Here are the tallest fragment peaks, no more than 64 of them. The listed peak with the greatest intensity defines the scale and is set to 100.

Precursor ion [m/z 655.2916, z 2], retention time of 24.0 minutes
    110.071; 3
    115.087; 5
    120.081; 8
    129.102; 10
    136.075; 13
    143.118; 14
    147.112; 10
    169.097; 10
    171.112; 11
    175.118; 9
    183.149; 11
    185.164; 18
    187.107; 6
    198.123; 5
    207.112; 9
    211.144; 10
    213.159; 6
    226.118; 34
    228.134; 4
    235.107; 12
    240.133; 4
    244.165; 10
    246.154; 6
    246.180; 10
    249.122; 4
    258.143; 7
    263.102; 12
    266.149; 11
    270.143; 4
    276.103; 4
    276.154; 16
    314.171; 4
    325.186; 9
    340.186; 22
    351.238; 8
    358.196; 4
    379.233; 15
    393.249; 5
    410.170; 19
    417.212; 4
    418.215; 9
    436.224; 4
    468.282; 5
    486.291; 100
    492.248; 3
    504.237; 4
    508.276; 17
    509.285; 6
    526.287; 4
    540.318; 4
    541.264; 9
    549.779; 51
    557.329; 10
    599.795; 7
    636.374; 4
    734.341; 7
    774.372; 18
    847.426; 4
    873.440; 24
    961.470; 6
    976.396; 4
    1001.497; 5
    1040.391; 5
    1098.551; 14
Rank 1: GIVSNWDDM[+15.9949]EK (45%)
Ion assignments: y1-H2O (129.10); a2 (143.12); y1 (147.11); b2 (171.11); y2-H2O (258.14); y2 (276.15); y8-CH4SO (976.40); y8 (1040.39)

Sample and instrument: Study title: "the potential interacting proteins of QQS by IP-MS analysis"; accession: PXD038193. The analysed material came from Arabidopsis thaliana. Experimental condition: material: anthers; time: flower stage 12-15; genotype: QQS overexpression (35S:QQS-Flag); extract: anti-FLAG immunoprecipitation. The proteins underwent trypsin digestion. Data were collected with HCD fragmentation on LTQ.